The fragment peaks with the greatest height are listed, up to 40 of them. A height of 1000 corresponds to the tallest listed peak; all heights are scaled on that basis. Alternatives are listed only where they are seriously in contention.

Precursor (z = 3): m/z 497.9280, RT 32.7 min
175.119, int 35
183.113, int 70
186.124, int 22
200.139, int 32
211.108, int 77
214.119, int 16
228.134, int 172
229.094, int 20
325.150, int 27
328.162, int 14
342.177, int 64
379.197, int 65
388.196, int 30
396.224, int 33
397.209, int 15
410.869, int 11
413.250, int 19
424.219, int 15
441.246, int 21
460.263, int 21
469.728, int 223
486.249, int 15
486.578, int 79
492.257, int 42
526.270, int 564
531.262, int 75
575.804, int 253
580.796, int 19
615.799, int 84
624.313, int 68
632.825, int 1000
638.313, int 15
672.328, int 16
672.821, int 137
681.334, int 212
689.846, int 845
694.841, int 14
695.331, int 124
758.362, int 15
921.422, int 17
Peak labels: 175.119 y1; 186.124 internal NV-CO; 200.139 a2; 211.108 b2-NH3; 214.119 internal NV; 228.134 b2; 229.094 internal NN; 325.150 b3-NH3; 328.162 internal NNV; 342.177 b3; 388.196 y5++; 413.250 a4; 424.219 b4-NH3; 441.246 b4; 460.263 y3; 469.728 y6++; 492.257 prec-NH3+++; 526.270 y7++; 575.804 y8++; 624.313 y9-NH3++; 632.825 y9++; 681.334 y10-NH3++; 689.846 y10++; 758.362 y5-NH3; 921.422 y6-NH3
Candidate: LNNVIYWERER
Probability: 0.99
Mods: none
Formula: C67H102N20O19
Monoisotopic mass: 1490.7630 Da
Precursor error: -0.6 ppm
Precursor neutral mass: 1490.762 Da
Order not fixed by the main ion series: W7-E8, R9-E10

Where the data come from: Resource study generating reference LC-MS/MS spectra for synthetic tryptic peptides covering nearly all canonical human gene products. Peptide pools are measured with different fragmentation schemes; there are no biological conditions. The sample: run type: standard. For these spectra the fragmentation method was HCD. Source: synthetic peptides.